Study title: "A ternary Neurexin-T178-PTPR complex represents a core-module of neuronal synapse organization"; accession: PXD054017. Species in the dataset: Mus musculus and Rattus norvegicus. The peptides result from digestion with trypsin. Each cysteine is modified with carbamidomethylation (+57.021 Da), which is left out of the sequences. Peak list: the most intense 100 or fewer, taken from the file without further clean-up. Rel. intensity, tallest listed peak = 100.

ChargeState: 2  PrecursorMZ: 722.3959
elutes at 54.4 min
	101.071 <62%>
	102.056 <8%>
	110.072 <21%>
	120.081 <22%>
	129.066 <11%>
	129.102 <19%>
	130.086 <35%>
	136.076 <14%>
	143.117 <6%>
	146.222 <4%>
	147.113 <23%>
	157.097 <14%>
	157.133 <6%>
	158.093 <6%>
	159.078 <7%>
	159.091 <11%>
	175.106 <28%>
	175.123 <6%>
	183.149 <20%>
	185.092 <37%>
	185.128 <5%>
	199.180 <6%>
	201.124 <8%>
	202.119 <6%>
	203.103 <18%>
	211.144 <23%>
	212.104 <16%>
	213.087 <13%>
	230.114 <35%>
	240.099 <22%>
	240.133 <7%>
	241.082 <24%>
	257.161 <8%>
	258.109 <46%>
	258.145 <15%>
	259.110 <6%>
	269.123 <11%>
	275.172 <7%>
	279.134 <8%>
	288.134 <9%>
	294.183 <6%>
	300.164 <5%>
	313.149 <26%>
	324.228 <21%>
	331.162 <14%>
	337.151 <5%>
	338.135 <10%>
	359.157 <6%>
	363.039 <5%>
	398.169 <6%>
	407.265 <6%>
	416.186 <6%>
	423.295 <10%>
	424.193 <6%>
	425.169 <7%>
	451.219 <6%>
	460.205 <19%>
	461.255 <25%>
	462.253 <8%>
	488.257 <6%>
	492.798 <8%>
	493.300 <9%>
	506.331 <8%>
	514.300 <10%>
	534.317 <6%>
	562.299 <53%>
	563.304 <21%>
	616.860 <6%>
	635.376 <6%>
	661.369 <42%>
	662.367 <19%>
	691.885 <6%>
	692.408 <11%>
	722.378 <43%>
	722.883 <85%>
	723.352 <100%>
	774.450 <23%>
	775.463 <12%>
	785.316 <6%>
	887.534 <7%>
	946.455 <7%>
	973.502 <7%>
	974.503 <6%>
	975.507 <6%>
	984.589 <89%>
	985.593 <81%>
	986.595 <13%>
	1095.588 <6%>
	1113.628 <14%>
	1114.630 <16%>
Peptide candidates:
1. TTQEPLIVTWQK, probability 0.99
Elemental formula: C66H106N16O20; Error: +0.2 ppm; Matched intensity: 62%; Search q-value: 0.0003; Source protein: OX-2 membrane glycoprotein (Cd200, P04218); Protein positions: 55-66; Neutral mass: 1442.777 Da; Residues the ladder does not order: none
Fragment assignments:
- y8, 984.589
- y8 isotope, 985.593
- immonium Q, 101.071
- y4, 562.299
- int QE, 258.109
- y5, 661.369
- b2-H2O, 185.092
- y1-NH3, 130.086
- int TQ, 230.114
- a2, 175.106
- b3-H2O, 313.149
- y3, 461.255
- y1, 147.113
- y6, 774.450
- int PL, 211.144
- int QE-H2O, 240.099
- int PLI, 324.228
- y4 isotope, 563.304
- int PL-CO, 183.149
- b4, 460.205
- y1-H2O, 129.102
- y5 isotope, 662.367
- b2, 203.103
- y9 isotope, 1114.630
- int TQ-H2O, 212.104
- y2-NH3, 258.145
- y9, 1113.628
- b3, 331.162
- y8 2nd isotope, 986.595
- immonium W, 159.091
- int PLIV, 423.295
- int TW, 288.134
- y8^2+ isotope, 493.300
- y8^2+, 492.798
- immonium E, 102.056
- int VT, 201.124
- y2-H2O, 257.161
- y7, 887.534
- y2, 275.172
- int QE isotope, 259.110
- int TQ-CO, 202.119
- int TQE, 359.157